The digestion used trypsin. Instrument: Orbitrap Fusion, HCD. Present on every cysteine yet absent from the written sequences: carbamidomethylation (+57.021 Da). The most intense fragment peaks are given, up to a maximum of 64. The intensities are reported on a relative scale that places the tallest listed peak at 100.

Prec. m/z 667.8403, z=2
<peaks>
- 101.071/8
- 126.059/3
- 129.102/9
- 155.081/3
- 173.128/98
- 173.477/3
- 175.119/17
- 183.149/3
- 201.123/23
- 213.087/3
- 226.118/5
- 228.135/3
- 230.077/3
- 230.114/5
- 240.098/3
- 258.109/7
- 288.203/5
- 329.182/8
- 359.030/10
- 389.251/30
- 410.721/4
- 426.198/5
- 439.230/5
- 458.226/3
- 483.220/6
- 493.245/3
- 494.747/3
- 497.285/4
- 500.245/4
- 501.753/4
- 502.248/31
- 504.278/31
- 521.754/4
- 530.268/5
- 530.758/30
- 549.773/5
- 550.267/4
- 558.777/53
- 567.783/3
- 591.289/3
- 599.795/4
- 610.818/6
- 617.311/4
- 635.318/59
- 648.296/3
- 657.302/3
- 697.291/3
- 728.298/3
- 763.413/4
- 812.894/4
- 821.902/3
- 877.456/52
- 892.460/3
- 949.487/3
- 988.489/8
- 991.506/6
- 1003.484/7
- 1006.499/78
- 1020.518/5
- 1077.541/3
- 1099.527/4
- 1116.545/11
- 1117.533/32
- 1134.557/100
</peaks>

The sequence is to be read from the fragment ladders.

With a charge of 2+, the precursor at m/z 667.8403 amounts to 1333.666 Da as a neutral molecule.

Reading from the C-terminal end, the y series starts at water plus a proton (19.018):
y1 175.119: +156.101 = R
y2 288.203: +113.084 = L/I
y3 389.251: +101.048 = T
y4 504.278: +115.027 = D
y5 635.318: +131.040 = M
y? 877.456: +242.138 = possibly E + L/I, or K + N
y? 1006.499: +129.043 = E
y? 1134.557: +128.058 = Q
Gap between the last y ion and the whole peptide (MH+): 200.12 = possibly L/I + S, or T + V

b ions in order from the N-terminus, measured from a proton (1.007):
b2 201.123: +200.116 = possibly L/I + S, or T + V
b3 329.182: +128.059 = Q
b4 458.226: +129.044 = E

Sequence with mass gaps: [gap 200.116]QE[gap 242.138]MDTLR. Mass does not tell L from I, so L stands for either.

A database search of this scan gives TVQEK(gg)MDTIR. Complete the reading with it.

TV accounts for the 200.116 gap (calc. 200.116).
K(gg) accounts for the 242.138 gap (calc. 242.138).
Its calculated mass is 1333.666 Da, and the precursor gives 1333.666.

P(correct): 0.99
Annotated peaks: 1134.557 -> y8 | 173.128 -> a2 | 1006.499 -> y7 | 635.318 -> y5 | 558.777 -> y8-H2O 2+ | 877.456 -> y6 | 1117.533 -> y8-NH3 | 504.278 -> y4 | 389.251 -> y3 | 201.123 -> b2 | 175.119 -> y1 | 1116.545 -> y8-H2O | 101.071 -> imm Q | 329.182 -> b3 | 988.489 -> y7-H2O | 258.109 -> internal QE | 439.230 -> y6 2+ | 288.203 -> y2 | 230.114 -> internal QE-CO | 500.245 -> internal QEK(gg) | 617.311 -> y9 2+ | 567.783 -> y8 2+ | 228.135 -> internal VQ | 240.098 -> internal QE-H2O | 458.226 -> b4 | 494.747 -> y7-H2O 2+